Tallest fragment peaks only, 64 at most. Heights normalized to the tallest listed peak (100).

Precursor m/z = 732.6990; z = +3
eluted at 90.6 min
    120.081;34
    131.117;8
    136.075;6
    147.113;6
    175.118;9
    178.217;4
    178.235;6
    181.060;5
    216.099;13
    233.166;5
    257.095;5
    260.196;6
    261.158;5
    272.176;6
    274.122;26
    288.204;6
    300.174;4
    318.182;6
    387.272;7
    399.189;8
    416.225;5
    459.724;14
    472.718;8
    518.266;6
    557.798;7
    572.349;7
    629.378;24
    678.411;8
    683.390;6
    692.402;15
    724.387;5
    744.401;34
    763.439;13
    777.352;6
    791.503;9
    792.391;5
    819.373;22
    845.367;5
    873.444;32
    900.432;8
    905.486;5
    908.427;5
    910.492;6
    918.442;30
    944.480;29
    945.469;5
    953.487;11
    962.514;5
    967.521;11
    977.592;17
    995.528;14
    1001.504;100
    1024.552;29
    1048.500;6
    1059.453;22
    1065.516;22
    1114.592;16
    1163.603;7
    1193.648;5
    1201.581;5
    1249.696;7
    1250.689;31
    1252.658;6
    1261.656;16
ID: ATSRPGC(+57.02)DVDLGGFAGLFDLK, 0.99
PTMs: carbamidomethylation on C7; Calculated mass: 2195.0681 Da; Mass error: +3.2 ppm; Intensity explained: 21%; Observed mass: 2195.075 Da; Order not fixed by the main ion series: A1-R4, P5-D8, G16-D19
Peak assignments:
| m/z | ion |
|---|---|
| 147.113 | y1 |
| 260.196 | y2 |
| 692.402 | y6 |
| 763.439 | y7 |
| 910.492 | y8 |
| 967.521 | y9 |
| 1024.552 | y10 |
| 1252.658 | y12 |
| 416.225 | b4 |
| 845.367 | b8 |
| 472.718 | b9++ |
| 1059.453 | b10 |
| 318.182 | int GLF |
| 120.081 | imm F |

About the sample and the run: Protease: trypsin. Fragmentation by HCD; spectra measured on Orbitrap Fusion Lumos.